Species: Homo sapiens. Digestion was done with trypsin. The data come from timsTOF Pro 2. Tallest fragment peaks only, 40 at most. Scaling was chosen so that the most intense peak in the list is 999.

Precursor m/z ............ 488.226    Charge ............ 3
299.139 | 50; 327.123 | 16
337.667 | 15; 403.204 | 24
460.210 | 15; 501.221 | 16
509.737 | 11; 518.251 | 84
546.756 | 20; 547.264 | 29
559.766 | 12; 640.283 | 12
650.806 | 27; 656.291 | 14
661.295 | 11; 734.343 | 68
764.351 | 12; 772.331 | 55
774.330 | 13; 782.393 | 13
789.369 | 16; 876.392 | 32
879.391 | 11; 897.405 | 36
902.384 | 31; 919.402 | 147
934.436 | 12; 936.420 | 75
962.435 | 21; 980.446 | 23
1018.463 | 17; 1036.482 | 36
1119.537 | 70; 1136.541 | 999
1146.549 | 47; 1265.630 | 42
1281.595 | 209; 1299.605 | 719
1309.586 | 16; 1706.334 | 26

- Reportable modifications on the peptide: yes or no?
  The answer is no.

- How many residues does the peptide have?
  A total of 11 residues.

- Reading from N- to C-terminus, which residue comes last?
  Arginine, written R.

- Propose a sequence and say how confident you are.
  1) YYTVFDRDNNR | 0.99

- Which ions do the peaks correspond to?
  a2 = 299.139 | y5^2 = 337.667 | y3 = 403.204 | y8-NH3^2 = 509.737 | y8^2 = 518.251 | y9-H2O^2 = 559.766 | y6-NH3 = 772.331 | y7-NH3 = 919.402 | y7 = 936.420 | y8-NH3 = 1018.463 | y9 = 1136.541 | y10-H2O = 1281.595 | y10 = 1299.605

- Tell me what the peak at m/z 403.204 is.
  The peak at m/z 403.204 belongs to y3, i.e. the last 3 residues (NNR), charge 1+.

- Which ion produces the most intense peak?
  mz=1136.541; ion=y9; description=the last 9 residues (TVFDRDNNR), charge 1+